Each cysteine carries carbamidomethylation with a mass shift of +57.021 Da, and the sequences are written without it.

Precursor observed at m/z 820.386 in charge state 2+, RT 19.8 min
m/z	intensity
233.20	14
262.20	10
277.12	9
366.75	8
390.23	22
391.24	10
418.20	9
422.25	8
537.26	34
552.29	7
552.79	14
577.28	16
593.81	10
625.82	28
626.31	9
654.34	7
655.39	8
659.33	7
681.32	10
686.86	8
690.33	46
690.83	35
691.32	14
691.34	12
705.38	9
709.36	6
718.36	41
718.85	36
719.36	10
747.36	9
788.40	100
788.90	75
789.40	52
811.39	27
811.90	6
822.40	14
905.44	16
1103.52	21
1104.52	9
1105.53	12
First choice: FIEM(ox)PTEAKKDEW
Conf.: 0.99
Modifications: oxidation on M4
Molecular formula: C74H110N16O24S
Monoisotopic mass: 1638.7600 Da
Share of listed intensity explained: 38%
Cleavages seen: 7 of 12
Protein's organism: Homo sapiens
Order not fixed by the main ion series: F1-I2, P5-T6, E7-A8, K10-E12
Fragment ions:
  233.20 a2
  390.23 b3
  537.26 b4
  552.29 y9 2+
  577.28 y4
  625.82 y10 2+
  681.32 y11-H2O 2+
  690.33 y11 2+
  705.38 y5
  709.36 b12-H2O 2+
  718.36 b12 2+
  811.39 p-H2O 2+
  905.44 y7
  1103.52 y9
  1104.52 y9 isotope

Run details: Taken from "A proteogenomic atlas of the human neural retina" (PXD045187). The sample was sourced from Homo sapiens. Experimental condition: material: neural retina; clinical group: healthy (no visual impairment). The protein sample was treated with chymotrypsin for digestion. The instrument in this experiment was timsTOF Pro 2. MS2 resolution: low (0.5 m/z tolerance).